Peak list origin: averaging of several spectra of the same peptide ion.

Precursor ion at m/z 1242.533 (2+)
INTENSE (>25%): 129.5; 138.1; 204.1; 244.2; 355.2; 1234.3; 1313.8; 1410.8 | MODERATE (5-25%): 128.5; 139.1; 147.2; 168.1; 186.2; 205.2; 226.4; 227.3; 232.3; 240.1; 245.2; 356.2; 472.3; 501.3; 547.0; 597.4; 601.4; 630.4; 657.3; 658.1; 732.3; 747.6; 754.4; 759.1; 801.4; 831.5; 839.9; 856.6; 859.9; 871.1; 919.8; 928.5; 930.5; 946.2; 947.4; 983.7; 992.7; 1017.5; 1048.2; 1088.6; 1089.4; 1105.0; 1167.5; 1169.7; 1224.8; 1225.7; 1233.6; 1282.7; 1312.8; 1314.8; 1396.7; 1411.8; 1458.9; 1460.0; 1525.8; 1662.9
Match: [Acetyl]-SQDQENGGTN[Deamidated]GQHAADVMEVEPK
Posterior probability: 85%
Also possible: [Acetyl]-SQDQENGGTNGQ[Deamidated]HAADVMEVEPK, probability 10%
The site of the modification is ambiguous.
Chemical formula: C99H154N30O43S; Matched intensity: 40%
Marked peaks, assuming the first:
mz,ion
147.2,y1
240.1,b2-18
244.2,y2
355.2,b3-18
472.3,y4
501.3,b4
601.4,y5
630.4,b5
732.3,y6
801.4,b7
831.5,y7
871.1,y17^2
983.7,y19-18^2
992.7,y19^2
1017.5,y9
1088.6,y10
1225.7,y11
1233.6,prec-18^2
1396.7,b13
1410.8,y13
1411.8,y13 13C
1525.8,y14

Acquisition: This sample is of Zea mays origin. Fragmentation type: HCD. Fragment masses are of low resolution, good to about 0.5 m/z.